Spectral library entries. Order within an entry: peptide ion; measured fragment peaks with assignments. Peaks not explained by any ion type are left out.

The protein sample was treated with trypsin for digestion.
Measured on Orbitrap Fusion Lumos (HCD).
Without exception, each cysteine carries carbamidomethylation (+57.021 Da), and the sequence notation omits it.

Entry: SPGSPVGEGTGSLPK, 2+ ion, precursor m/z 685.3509
129.102	7	y_1-H2O
147.112	5	y_1
155.081	3	internal-PG
157.097	19	a_2
185.092	11	b_2
224.103	11	b_3-H2O
226.154	5	y_2-H2O
242.113	21	b_3
244.165	37	y_2
301.150	11	a_4
311.134	17	b_4-H2O
329.145	42	b_4
357.249	4	y_3
383.192	4	internal-PVGE
426.197	3	b_5
438.233	2	internal-PGSPV
497.269	3	a_6
507.257	2	b_6-H2O
521.281	30	y_11(2+)
525.266	4	b_6
564.799	4	y_12(2+)
602.348	2	y_6
641.834	18	y_14(2+)
659.372	11	y_7
676.345	9	prec-H2O(2+)
770.404	2	y_8-H2O
788.413	5	y_8
845.435	32	y_9
944.503	11	y_10
995.439	3	b_12-H2O
1013.451	4	b_12
1023.544	3	y_11-H2O
1041.555	100	y_11
1108.526	5	b_13-H2O
1126.536	5	b_13
1128.587	6	y_12
1185.610	19	y_13
Confidence in the match: 99%